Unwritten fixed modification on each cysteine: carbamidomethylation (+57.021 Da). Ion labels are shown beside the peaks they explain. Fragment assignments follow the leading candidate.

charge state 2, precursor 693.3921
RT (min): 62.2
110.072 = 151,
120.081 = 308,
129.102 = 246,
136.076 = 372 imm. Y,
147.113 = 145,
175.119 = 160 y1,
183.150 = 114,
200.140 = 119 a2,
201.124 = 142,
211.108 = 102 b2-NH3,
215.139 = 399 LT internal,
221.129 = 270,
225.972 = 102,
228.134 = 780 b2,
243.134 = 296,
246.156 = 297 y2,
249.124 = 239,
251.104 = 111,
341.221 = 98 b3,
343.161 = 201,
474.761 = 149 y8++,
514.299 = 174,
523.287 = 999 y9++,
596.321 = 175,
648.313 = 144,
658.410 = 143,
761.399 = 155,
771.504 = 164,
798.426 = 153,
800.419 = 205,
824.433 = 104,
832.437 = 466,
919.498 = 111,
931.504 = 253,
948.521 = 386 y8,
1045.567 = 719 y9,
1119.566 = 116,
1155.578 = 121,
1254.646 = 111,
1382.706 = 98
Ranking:
- LNLPPYLTIDAR | 90%
Modifications: none; Monoisotopic mass: 1384.7715 Da; Explained intensity: 48%; Bond coverage: 5 of 11; Residues the ladder does not order: L1-N2, P5-D10
Probably co-isolated: LEADLGVQVEEVHFPELR (3+, m/z 694.02): 243.134 (b2), 514.299 (y4), 798.426 (y6), 1155.578 (y9), 1254.646 (y10), 1382.706 (y11)

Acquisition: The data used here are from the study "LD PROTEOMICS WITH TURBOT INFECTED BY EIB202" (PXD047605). In terms of species, the sample is from Scophthalmus maximus. Recorded for this sample: material: liver lipid droplets; time: 48 hours post-injection; treatment: PBS injection (control). Digestion protease: trypsin. Setup: Q Exactive HF, HCD.